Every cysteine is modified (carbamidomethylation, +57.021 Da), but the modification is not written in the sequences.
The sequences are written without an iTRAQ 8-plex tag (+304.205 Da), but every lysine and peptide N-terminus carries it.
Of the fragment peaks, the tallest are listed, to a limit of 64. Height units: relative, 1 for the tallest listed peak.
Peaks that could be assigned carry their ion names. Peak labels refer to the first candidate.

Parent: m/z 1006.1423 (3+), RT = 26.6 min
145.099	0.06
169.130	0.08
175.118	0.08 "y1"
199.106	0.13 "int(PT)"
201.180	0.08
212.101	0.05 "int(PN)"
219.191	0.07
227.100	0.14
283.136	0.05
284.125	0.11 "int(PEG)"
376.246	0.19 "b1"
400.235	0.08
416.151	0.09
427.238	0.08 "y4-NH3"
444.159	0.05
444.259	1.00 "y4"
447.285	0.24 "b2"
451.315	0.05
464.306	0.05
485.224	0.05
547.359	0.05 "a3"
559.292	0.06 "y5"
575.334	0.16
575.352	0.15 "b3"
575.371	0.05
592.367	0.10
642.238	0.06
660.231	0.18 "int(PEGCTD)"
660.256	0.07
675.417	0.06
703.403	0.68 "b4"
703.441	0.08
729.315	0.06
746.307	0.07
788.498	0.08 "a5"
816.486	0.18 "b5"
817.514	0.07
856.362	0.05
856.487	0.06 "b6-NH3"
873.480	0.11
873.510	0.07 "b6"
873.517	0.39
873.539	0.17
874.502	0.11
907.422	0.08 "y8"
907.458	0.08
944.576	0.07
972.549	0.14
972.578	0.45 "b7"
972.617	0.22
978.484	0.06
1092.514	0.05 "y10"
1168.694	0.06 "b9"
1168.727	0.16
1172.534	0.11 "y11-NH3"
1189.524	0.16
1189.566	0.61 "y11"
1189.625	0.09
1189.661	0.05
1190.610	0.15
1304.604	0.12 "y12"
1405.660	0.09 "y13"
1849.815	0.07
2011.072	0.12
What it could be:
1. AAQQIGVPVPEGCTDPNASNFDPTAR [99%]
Elemental formula: C121[13C]7H202N37[15N]O44S
Theoretical neutral mass: 3015.4663 Da
Species: Arachis hypogaea

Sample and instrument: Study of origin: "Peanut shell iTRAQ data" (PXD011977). The sample was sourced from Arachis hypogaea. Experimental condition: run type: fraction series; material: shell; extract: high-pH reversed-phase peptide fraction; itraq channels: mixed treatment conditions. Proteins were subjected to digestion with trypsin. Acquisition was done on TripleTOF 5600.